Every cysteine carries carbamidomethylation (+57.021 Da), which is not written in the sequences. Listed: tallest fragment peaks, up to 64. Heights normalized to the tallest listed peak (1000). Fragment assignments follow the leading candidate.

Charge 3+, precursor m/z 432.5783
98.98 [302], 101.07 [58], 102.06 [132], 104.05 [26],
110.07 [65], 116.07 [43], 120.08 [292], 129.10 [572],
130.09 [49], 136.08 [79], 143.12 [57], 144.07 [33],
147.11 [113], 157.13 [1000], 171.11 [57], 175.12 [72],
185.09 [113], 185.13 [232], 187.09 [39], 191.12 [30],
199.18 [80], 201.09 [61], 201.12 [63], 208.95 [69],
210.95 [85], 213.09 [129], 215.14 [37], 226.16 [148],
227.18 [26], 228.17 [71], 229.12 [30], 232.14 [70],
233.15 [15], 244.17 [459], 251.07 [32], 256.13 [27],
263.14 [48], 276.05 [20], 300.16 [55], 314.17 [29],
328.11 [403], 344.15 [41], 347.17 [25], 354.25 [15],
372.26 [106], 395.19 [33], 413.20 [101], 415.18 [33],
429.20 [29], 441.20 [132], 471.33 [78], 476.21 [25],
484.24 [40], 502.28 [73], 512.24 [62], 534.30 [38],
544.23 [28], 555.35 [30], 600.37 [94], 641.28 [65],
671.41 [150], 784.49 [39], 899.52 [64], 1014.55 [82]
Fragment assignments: 147.11 is y1, 244.17 is y2, 372.26 is y3, 471.33 is y4, 600.37 is y5, 671.41 is y6, 784.49 is y7, 899.52 is y8, 1014.55 is y9, 185.13 is b2, 512.24 is b5, 129.10 is y1-H2O, 130.09 is y1-NH3, 226.16 is y2-H2O, 354.25 is y3-H2O, 157.13 is a2, 484.24 is a5, 300.16 is internal DLA, 314.17 is internal LAE, 328.11 is internal PDD, 344.15 is internal DDL, 415.18 is internal DDLA, 429.20 is internal DLAE, 441.20 is internal LPDD, 641.28 is internal PDDLAE, 102.06 is imm E
Putative peptide: ALPDDLAEVKPK
P(correct): 99%
PTMs: none; Monoisotopic mass: 1294.7133 Da; Intensity explained: 63%; Bonds covered: 10 of 11; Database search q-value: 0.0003; Precursor neutral mass: 1294.713 Da; Cleavage: one end was not made by the enzyme; Order not fixed by the main ion series: A1-L2

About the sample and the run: Enzyme used for proteolysis: trypsin. Instrument: Q Exactive.